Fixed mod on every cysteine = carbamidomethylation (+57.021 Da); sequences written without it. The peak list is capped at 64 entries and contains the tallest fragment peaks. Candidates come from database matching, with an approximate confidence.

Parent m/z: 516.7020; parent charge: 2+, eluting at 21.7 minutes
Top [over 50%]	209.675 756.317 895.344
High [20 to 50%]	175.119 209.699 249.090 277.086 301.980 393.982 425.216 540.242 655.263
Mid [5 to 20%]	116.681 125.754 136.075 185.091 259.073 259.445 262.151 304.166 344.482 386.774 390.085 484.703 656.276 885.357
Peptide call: M[+15.9949]ETDDYSR (prob. 0.99)
Modifications: oxidation on M1 | Elemental formula: C40H61N11O19S | Precursor error: +2.8 ppm | Matched intensity: 53% | Cleavages seen: 7 of 7 | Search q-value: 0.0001 | Order not fixed by the main ion series: none
Fragment annotation:
175.12	y1
262.15	y2
425.22	y3
540.24	y4
655.26	y5
756.32	y6
885.36	y7
277.09	b2
259.07	b2-H2O
249.09	a2
484.70	precursor-CH4SO++
136.08	imm Y

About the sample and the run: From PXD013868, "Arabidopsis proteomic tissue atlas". Sample organism: Arabidopsis thaliana. Experimental condition: strain: Columbia-0; genotype: wild type. enzyme=trypsin. Tandem mass spectra were obtained on Q Exactive HF by means of HCD fragmentation.